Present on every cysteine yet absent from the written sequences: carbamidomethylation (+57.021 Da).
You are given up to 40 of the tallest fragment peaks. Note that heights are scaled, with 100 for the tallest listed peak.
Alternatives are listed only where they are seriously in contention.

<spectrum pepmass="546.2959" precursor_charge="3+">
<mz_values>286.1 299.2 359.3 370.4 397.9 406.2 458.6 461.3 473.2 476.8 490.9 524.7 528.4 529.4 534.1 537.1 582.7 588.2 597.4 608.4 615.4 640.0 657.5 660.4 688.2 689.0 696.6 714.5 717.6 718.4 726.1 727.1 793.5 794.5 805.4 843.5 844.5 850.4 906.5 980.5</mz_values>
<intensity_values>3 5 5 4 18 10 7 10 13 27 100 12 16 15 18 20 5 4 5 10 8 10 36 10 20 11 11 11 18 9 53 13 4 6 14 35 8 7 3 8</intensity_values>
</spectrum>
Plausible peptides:
1. VTREEVEHIANLAR 98%
Modified residues: none
Molecular formula: C69H117N23O23
Monoisotopic mass: 1635.8693 Da
Precursor error: -2.1 ppm
Explained intensity: 47%
Backbone bonds with an ion: 7 of 13
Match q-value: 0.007
Precursor neutral mass: 1635.866 Da
Assigned peaks: 490.9 -> b8^2 | 657.5 -> y6 | 843.5 -> b7 | 397.9 -> y7^2 | 473.2 -> y4 | 714.5 -> b6 | 696.6 -> b12^2 | 640.0 -> b11^2 | 615.4 -> b5 | 980.5 -> b8 | 844.5 -> b7 isotope | 794.5 -> y7 | 582.7 -> b10^2 | 359.3 -> y3 | 597.4 -> b5-H2O | 906.5 -> y8-NH3

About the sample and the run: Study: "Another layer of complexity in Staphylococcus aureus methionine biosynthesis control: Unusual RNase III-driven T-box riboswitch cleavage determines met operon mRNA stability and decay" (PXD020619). Taxonomy: Staphylococcus aureus subsp. aureus str. Newman. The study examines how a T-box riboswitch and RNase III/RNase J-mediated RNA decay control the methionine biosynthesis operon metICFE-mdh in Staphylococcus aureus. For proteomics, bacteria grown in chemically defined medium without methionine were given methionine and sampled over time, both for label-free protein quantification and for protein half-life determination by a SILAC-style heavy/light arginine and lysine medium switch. Conditions of this sample: strain: Newman; material: cells; medium: chemically defined medium without methionine; treatment: methionine addition after methionine deprivation; dose: 10 mM methionine. The digestion used trypsin. Fragment m/z values are accurate only to about 0.5.